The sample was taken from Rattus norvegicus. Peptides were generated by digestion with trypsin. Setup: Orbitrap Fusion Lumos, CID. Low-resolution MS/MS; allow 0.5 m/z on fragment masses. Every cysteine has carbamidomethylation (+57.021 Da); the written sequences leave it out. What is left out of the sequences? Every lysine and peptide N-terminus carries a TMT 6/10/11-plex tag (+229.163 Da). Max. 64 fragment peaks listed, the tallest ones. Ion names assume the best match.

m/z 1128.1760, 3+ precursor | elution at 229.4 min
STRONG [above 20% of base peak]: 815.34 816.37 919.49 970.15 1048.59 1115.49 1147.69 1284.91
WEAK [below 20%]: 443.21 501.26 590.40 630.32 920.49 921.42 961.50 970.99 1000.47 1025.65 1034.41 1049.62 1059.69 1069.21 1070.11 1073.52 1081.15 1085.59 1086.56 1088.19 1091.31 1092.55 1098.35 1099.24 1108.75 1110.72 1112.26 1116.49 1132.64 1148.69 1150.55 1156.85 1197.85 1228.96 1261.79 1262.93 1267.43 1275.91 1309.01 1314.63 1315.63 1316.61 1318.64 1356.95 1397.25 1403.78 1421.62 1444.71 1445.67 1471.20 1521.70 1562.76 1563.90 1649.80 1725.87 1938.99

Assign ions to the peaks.
- b15²⁺, 970.15
- y7, 815.34
- b8, 1147.69
- b6, 919.49
- y10, 1115.49
- y7 M+1, 816.37
- b21²⁺, 1284.91
- b7, 1048.59
- b17-H2O²⁺, 1069.21
- y12, 1315.63
- b8 M+1, 1148.69
- y13, 1444.71
- b9, 1261.79
- b21-H2O²⁺, 1275.91
- y9, 1000.47
- b16-H2O²⁺, 1025.65
- b13, 1725.87
- b15, 1938.99
- b24²⁺, 1397.25
- y13 M+1, 1445.67
- b12 M+1, 1563.90
- y12 M+1, 1316.61
- b12, 1562.76
- y4, 590.40
- b10, 1318.64
- b7 M+1, 1049.62
- y10 M+1, 1116.49
- y3, 443.21

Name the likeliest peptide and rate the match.
IYEGQVEVNGDEYNVESIDGQPGAFTCY, 99%

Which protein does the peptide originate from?
Large ribosomal subunit protein uL18 (Rpl5, P09895), residues 118 to 145; the same sequence is also encoded elsewhere (other genes: 1).

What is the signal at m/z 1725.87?
You are looking at b13 at m/z 1725.87, which corresponds to the first 13 residues (IYEGQVEVNGDEY), charge 1+.

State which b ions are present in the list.
b6, b7, b8, b9, b10, b12, b13, b15, b21 and b24.

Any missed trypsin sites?
There are none.